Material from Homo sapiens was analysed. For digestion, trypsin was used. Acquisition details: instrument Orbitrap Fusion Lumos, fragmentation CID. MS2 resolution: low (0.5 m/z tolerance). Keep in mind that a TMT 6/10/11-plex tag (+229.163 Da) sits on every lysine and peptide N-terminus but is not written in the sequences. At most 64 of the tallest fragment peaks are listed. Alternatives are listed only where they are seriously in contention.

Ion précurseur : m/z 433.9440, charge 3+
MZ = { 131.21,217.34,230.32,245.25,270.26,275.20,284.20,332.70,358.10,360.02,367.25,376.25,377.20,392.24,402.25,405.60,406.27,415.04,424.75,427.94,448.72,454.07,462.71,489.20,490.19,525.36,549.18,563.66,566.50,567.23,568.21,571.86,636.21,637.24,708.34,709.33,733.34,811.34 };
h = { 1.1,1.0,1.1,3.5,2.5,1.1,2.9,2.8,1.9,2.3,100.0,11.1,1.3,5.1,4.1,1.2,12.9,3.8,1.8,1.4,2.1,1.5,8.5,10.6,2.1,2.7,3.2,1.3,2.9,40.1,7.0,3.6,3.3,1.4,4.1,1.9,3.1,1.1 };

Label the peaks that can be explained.
376.25,y1
489.20,y2
245.25,y2++
636.21,y3
733.34,y4
567.23,b3
284.20,b3++
332.70,b4++
811.34,b5
406.27,b5++
462.71,b6++
549.18,b3-H2O
367.25,y4++ or b1
377.20,y1 isotope
490.19,y2 isotope
568.21,b3 isotope
637.24,y3 isotope

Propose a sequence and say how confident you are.
HSLPFLK
Confidence: very strong, 99%

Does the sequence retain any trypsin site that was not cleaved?
No missed sites.